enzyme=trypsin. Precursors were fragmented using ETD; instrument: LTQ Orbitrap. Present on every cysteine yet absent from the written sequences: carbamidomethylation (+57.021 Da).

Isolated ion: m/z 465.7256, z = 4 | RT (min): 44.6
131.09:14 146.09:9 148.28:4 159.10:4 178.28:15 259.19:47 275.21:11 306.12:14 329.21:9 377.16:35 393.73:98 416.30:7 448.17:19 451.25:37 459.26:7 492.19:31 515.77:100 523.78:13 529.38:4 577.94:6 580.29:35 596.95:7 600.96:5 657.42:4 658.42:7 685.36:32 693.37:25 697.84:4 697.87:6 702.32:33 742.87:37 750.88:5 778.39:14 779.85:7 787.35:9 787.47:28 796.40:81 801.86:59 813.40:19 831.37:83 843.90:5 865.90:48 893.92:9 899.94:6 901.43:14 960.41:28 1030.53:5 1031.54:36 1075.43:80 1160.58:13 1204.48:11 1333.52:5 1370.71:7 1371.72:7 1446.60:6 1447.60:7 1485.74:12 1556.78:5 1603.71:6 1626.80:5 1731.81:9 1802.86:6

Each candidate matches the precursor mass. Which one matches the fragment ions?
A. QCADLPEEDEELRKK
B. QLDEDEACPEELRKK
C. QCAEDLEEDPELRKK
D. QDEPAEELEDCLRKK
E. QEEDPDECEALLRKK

The answer is A. Totals of matched c and z ions: 25 for A, 12 for B, 14 for C, 7 for D and 7 for E.

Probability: 0.99
Fragment matches: 275.21 y2, 131.09 z1, 259.19 z2, 657.42 z5, 329.21 z5++, 393.73 z6++, 451.25 z7++, 1030.53 z8, 515.77 z8++, 580.29 z9++, 685.36 z11++, 742.87 z12++, 778.39 z13++, 146.09 c1, 306.12 c2, 377.16 c3, 492.19 c4, 702.32 c6, 831.37 c7, 960.41 c8, 1075.43 c9, 1204.48 c10, 1333.52 c11, 1446.60 c12, 801.86 c13++, 865.90 c14++, 416.30 z3+H, 529.38 z4+H, 658.42 z5+H, 787.47 z6+H, 1031.54 z8+H, 1160.58 z9+H, 1370.71 z11+H, 1485.74 z12+H, 1556.78 z13+H, 1371.72 z11+H M+1, 1447.60 c12 M+1